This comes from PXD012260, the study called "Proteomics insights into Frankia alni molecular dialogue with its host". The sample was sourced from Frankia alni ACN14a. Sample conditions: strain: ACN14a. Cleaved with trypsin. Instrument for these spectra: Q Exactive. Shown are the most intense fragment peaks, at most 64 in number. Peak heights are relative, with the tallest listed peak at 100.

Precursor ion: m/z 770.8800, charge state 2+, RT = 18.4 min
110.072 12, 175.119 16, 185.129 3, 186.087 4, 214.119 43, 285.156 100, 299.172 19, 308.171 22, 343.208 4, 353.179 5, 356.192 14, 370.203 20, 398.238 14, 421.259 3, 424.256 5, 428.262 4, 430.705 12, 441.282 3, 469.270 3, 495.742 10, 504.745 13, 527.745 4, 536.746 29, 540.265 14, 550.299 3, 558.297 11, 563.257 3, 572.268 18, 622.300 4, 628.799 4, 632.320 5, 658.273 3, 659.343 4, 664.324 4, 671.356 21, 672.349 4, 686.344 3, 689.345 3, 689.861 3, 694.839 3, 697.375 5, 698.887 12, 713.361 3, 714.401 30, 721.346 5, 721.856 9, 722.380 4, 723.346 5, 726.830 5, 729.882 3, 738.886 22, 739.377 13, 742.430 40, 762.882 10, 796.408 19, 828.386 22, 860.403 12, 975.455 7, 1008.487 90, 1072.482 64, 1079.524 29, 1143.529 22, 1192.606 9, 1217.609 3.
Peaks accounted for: 110.07 H immonium, 175.12 y1, 185.13 AL internal, 186.09 NA internal, 214.12 b2, 285.16 b3, 299.17 NAL internal, 398.24 b4, 430.71 y8++, 441.28 a5, 469.27 b5, 504.75 y10-CH4SO++, 527.75 y10-H2O++, 536.75 y10++, 540.27 y11-CH4SO++, 558.30 y6-CH4SO, 563.26 y11-H2O++, 572.27 y11++, 622.30 y6, 628.80 y12++, 659.34 y7-CH4SO, 664.32 y13++, 689.35 y14-CH4SO++, 721.35 y14++, 723.35 y7, 738.89 p-CH4SO++, 796.41 y8-CH4SO, 860.40 y8, 1008.49 y10-CH4SO, 1072.48 y10, 1079.52 y11-CH4SO, 1143.53 y11, 1192.61 y12-CH4SO
Top hit: VNALAPDHTATAGM[Oxidation]R
Estimated confidence: 0.99
Modified residues: oxidation on M14
Chemical formula: C63H105N21O22S
Precursor error: -0.6 ppm
Intensity explained: 67%
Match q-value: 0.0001
Source protein: Short-chain dehydrogenase (FRAAL5011, Q0RFU0)
Residues: 191-205
Neutral mass: 1539.745 Da
Probably mixed in: VAHIEYDPNRTAR (2+), giving 308.17 b3, 421.26 b4, 550.30 b5, 713.36 b6, 714.40 y6, 828.39 b7